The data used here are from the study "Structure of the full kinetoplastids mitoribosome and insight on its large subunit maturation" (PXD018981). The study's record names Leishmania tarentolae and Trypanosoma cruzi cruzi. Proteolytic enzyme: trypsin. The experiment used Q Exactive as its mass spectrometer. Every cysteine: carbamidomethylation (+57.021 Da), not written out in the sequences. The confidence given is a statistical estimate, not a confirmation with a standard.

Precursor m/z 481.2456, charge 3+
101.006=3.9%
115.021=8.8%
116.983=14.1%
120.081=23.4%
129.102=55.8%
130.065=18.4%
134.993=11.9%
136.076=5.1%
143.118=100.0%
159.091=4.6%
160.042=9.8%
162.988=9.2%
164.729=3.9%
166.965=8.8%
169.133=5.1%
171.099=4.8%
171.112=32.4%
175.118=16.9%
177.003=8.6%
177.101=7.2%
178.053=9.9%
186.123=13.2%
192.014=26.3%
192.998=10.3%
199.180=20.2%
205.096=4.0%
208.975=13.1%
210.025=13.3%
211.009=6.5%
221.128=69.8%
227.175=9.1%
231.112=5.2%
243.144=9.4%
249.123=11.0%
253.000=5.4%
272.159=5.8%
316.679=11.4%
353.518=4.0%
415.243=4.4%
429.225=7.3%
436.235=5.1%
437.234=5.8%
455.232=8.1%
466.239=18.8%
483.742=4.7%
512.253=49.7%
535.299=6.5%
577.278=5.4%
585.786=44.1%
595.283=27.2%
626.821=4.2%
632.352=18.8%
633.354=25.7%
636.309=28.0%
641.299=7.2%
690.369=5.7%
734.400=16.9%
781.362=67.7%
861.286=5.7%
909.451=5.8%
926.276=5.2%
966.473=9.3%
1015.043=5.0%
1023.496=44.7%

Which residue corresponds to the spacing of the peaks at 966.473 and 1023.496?
Difference 57.023, in line with glycine (G) (residue mass 57.021).

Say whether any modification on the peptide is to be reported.
No, none.

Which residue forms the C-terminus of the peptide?
R, arginine.

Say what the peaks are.
m/z 175.118: y1
m/z 466.239: y3
m/z 595.283: y4
m/z 781.362: y5
m/z 909.451: y6
m/z 455.232: y6++
m/z 966.473: y7
m/z 483.742: y7++
m/z 1023.496: y8
m/z 512.253: y8++
m/z 585.786: y9++
m/z 636.309: y10++
m/z 171.112: b2
m/z 272.159: b3
m/z 143.118: a2
m/z 177.101: int(FG-CO)
m/z 186.123: int(GK)
m/z 205.096: int(FG)
m/z 221.128: int(TF-CO)
m/z 231.112: int(TF-H2O)
m/z 243.144: int(GGK)
m/z 249.123: int(TF)
m/z 429.225: int(GGKW)
m/z 120.081: imm. F
m/z 136.076: imm. Y
m/z 159.091: imm. W

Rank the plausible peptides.
AVTFGGKWEYQR, near certain